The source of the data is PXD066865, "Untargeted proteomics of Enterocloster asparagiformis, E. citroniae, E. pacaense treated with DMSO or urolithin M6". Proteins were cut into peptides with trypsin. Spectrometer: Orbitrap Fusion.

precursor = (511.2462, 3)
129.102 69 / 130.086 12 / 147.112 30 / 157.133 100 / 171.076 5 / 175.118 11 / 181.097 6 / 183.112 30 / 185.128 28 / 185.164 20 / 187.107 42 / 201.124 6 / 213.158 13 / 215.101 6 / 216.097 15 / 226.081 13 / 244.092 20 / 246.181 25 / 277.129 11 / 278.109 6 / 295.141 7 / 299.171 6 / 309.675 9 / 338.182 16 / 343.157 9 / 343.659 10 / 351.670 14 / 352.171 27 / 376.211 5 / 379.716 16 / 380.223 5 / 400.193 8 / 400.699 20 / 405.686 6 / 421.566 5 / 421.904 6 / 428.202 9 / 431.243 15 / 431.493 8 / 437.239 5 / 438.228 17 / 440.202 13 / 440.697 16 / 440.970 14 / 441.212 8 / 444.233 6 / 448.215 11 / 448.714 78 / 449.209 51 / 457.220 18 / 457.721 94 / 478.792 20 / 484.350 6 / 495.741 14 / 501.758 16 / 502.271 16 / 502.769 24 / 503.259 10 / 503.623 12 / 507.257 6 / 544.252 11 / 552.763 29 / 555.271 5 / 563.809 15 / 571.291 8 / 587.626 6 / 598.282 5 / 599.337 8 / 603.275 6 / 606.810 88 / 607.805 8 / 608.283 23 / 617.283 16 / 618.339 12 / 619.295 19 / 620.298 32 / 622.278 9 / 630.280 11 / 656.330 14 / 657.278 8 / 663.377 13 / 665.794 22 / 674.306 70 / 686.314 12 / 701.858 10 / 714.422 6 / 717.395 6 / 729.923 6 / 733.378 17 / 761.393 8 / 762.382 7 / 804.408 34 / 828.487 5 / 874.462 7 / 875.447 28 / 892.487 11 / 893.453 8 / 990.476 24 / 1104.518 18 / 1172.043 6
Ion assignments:
129.102,y1-H2O
130.086,y1-NH3
147.112,y1
157.133,a2
185.128,b2
246.181,y2
299.171,b3
309.675,y5++
438.228,y8++
495.741,y9++
544.252,y10-NH3++
552.763,y10++
608.283,y11-H2O++
617.283,y11++
618.339,y5
657.278,b6
665.794,y12-NH3++
674.306,y12++
733.378,y6
804.408,y7
875.447,y8
990.476,y9
1104.518,y10
Peptide matches:
* ALNENDAADDKEVK [0.99]
Matched intensity: 35%
Observed mass: 1530.717 Da